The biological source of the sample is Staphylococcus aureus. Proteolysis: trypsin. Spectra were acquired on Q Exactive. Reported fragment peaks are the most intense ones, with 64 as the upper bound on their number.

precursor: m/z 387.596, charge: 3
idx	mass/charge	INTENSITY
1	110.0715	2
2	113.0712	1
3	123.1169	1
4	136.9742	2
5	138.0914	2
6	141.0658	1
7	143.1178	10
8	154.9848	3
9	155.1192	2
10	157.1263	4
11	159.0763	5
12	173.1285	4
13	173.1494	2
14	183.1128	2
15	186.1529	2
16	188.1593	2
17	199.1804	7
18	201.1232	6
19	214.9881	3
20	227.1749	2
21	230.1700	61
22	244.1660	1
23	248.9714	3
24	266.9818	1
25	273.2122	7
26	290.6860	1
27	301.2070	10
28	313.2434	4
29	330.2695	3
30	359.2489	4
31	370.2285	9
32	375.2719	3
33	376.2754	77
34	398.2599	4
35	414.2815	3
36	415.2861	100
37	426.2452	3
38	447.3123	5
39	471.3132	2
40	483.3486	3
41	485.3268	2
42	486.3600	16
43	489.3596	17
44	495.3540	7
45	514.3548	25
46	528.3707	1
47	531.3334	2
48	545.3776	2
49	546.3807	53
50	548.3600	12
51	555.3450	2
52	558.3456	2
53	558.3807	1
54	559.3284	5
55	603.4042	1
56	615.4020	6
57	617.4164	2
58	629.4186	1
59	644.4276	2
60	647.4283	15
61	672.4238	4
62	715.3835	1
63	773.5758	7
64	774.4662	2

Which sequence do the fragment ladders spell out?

The neutral mass is 1159.766 Da for the 3+ precursor at m/z 387.596.

Here is the y series, read from the C-terminus and starting from water plus a proton (19.018):
y1 376.2754: +357.2576 = K(+229.16)
y2 489.3596: +113.0842 = L/I
y3 546.3807: +57.0211 = G
y4 647.4283: +101.0476 = T
MH+ exceeds the last y ion by 513.35, corresponding to a mass that would fit K(+229.16) + R

The b series goes from the N-terminus, and its starting value is a proton (1.007):
b2 415.2861: +414.2788 = a mass that would fit G + K(+229.16)
b3 514.3548: +99.0687 = V
b4 615.4020: +101.0472 = T
b5 672.4238: +57.0218 = G
Remainder from the last b ion to MH+ minus water: 470.34 = a mass that would fit K(+229.16) + L/I

Sequence with mass gaps: <gap 414.2788>VTGLK(tmt). Read L as L or I.

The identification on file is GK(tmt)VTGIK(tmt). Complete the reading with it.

Gap 414.2788 -> GK(tmt) (414.279)
Its calculated mass is 1159.769 Da, and the precursor gives 1159.766.

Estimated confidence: 98%
Peak identities: 141.07 is internal-TG-H2O, 159.08 is internal-TG, 173.13 is internal-VT-CO, 183.11 is internal-VT-H2O, 201.12 is internal-VT, 230.17 is tag ion, 359.25 is y1-NH3, 376.28 is y1, 398.26 is b2-NH3, 415.29 is b2, 486.36 is a3, 489.36 is y2, 514.35 is b3, 528.37 is y3-H2O, 546.38 is y3, 558.38 is internal-K(tmt)VT, 615.40 is b4, 629.42 is y4-H2O, 644.43 is a5, 647.43 is y4, 672.42 is b5